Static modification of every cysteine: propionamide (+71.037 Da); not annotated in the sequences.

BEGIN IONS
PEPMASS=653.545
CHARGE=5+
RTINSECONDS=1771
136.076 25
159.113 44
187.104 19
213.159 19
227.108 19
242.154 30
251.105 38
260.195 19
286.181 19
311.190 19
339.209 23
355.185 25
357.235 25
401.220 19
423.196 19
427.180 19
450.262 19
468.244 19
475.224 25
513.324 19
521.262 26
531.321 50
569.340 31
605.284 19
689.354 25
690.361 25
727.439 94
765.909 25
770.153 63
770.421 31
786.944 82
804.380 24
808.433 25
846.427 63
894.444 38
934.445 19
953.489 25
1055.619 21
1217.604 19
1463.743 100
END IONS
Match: SVVLMSHLGRPDGNPMPEKYSLQPVAAELK (confidence 90%)
Matched intensity: 49%
Cleavages seen: 8 of 29
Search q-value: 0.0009
Taxon: Dicentrarchus labrax
Residues the ladder does not order: S1-V2, L4-N14, P15-M16, P17-Y20, S21-Q23, P24-V25, A26-E28, L29-K30
Fragment assignments:
- b14, 1463.743
- y7, 727.439
- y14^2, 786.944
- b16^2, 846.427
- y5, 531.321
- a2, 159.113
- internal YS, 251.105
- internal LQ, 242.154
- imm(Y), 136.076
- y10, 1055.619
- b2, 187.104
- internal VL, 213.159
- y2, 260.195
- b3, 286.181

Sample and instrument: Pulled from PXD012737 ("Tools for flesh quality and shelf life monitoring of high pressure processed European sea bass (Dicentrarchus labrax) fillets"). The sample derives from Dicentrarchus labrax. Sample details: run type: pooled QC. The protease used was trypsin. MS used: TripleTOF 5600.